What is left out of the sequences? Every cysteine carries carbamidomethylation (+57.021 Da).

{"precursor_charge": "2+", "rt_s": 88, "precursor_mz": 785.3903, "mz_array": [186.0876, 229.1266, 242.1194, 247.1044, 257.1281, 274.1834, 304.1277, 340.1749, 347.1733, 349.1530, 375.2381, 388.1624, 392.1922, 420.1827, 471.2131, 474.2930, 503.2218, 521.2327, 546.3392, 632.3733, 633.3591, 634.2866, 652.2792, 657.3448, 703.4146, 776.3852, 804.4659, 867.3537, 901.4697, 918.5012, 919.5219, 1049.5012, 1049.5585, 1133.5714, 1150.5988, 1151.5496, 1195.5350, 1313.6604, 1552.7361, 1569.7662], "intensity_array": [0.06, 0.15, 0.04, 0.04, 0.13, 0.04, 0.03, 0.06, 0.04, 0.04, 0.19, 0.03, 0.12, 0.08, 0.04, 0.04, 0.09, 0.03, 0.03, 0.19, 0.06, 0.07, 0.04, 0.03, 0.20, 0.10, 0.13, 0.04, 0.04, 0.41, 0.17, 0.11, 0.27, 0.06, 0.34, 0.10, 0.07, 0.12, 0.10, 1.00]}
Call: AGGAYTMNTASAVTVR
Certainty: 99%
PTMs: none
Mass error: +2.8 ppm
Intensity explained: 77%
Bonds covered: 10 of 15
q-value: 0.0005
Measured neutral mass: 1568.766 Da
Labelled peaks:
y2 274.18
y3 375.24
y6 632.37
y7 703.41
y8 804.47
y9 918.50
y10 1049.56
y11 1150.60
y12 1313.66
b3 186.09
b4 257.13
b5 420.18
b6 521.23
b7 652.28
b9 867.35
b13 1195.54
y9-NH3 901.47
y11-NH3 1133.57
b6-H2O 503.22
a5 392.19
prec-H2O^2 776.39
prec 1569.77
internal GGAY 349.15

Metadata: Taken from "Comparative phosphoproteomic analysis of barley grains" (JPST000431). Experimental condition: organism: Hordeum vulgare; material: seed embryo; extract: phosphopeptide enrichment (HAMMOC). The digestion used trypsin. Instrument for these spectra: TripleTOF 5600.